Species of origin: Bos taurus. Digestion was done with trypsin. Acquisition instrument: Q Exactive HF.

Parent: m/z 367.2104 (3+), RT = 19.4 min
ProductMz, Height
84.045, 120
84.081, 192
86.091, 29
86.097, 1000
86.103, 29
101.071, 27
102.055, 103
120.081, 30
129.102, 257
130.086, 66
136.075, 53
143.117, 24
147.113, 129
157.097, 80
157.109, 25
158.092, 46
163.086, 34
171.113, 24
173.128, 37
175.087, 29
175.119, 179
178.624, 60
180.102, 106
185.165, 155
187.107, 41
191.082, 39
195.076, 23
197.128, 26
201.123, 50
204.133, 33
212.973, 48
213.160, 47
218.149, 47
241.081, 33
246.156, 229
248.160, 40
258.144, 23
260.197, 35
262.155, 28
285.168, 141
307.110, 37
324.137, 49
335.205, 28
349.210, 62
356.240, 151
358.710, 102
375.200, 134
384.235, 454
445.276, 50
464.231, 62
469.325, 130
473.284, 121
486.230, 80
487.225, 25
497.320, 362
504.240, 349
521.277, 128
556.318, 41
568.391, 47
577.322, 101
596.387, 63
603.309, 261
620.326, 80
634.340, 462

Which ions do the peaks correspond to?
86.097 [imm L/I], 384.235 [b3], 497.320 [b4], 504.240 [y4], 603.309 [y5], 246.156 [y2], 175.119 [y1], 185.165 [int. VL-CO], 356.240 [a3], 285.168 [b2], 375.200 [y3], 469.325 [a4], 84.045 [imm E-H2O], 102.055 [imm E], 486.230 [y4-H2O], 596.387 [b5], 213.160 [int. VL], 568.391 [a5], 158.092 [y1-NH3], 101.071 [imm Q], 157.109 [y1-H2O]

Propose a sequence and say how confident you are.
RQVLVEEAR [0.99]

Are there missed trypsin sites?
Count: 1. Location: after R1.

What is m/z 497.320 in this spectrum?
At m/z 497.320: b4, corresponding to the first 4 residues (RQVL), charge 1+.

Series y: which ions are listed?
y1, y2, y3, y4 and y5.